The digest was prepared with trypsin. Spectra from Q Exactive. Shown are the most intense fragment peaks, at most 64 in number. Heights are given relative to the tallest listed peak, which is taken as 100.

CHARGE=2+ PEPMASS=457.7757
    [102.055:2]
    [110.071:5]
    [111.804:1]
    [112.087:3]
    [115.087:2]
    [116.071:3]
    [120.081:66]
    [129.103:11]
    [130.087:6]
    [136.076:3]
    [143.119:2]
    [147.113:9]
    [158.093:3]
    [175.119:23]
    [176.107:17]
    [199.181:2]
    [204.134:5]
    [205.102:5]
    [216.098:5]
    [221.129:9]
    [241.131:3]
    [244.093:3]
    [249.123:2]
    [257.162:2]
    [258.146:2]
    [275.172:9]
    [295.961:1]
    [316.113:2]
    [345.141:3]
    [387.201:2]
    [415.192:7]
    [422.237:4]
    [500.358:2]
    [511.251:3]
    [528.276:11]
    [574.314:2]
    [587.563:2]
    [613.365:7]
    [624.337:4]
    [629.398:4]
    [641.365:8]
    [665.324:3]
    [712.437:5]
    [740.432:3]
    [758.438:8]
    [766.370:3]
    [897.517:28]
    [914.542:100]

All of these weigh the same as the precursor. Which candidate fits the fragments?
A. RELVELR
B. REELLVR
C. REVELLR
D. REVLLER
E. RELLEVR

Candidate B.

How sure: 99%
Peak annotations:
imm E 102.055
imm R-NH3 112.087
y1-NH3 158.093
y1 175.119
y2-NH3 257.162
a3 387.201
b3 415.192
y4 500.358
b4-NH3 511.251
b4 528.276
a5 613.365
b5-NH3 624.337
y5 629.398
b5 641.365
a6 712.437
b6 740.432
y6 758.438
parent 914.542